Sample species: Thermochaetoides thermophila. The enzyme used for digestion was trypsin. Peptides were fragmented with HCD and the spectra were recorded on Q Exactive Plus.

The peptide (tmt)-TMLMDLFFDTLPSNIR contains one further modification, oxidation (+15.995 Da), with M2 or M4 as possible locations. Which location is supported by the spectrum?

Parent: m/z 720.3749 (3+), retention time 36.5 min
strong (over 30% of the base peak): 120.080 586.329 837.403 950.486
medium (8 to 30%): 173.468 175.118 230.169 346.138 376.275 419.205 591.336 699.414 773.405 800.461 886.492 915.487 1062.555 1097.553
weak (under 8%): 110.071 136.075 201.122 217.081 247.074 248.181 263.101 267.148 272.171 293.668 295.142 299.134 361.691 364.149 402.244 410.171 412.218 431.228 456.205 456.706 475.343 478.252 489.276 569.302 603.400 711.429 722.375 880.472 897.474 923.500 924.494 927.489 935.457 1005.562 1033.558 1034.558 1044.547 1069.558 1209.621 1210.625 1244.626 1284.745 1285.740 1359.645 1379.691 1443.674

The modification is located at M2, i.e. (tmt)-TM(ox)LMDLFFDTLPSNIR. The ion evidence from b2 at 478.252 and b3 at 591.336 matches a modified M2 and not a modification on M4.

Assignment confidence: firm
Assignments: imm. F (120.080), y1 (175.118), int(DT) (217.081), cleaved tag (230.169), int(MD) (247.074), int(FD) (263.101), int(FF-CO) (267.148), y5 2+ (293.668), int(FF) (295.142), int(PSN) (299.134), int(FDT-H2O) (346.138), int(FDT) (364.149), y3 (402.244), int(FFD) (410.171), int(LPSN) (412.218), b2 (478.252), y4 (489.276), y5-NH3 (569.302), y5 (586.329), b3 (591.336), y6 (699.414), b4 (722.375), b5-CH4SO (773.405), y7 (800.461), b5 (837.403), b6-CH4SO (886.492), y8-H2O (897.474), y8 (915.487), b6 (950.486), b7-CH4SO (1033.558), b7-CH4SO iso1 (1034.558), y9-H2O (1044.547), y9 (1062.555), a7 (1069.558), b7 (1097.553), y10 (1209.621), y10 iso1 (1210.625), b8 (1244.626), b9 (1359.645)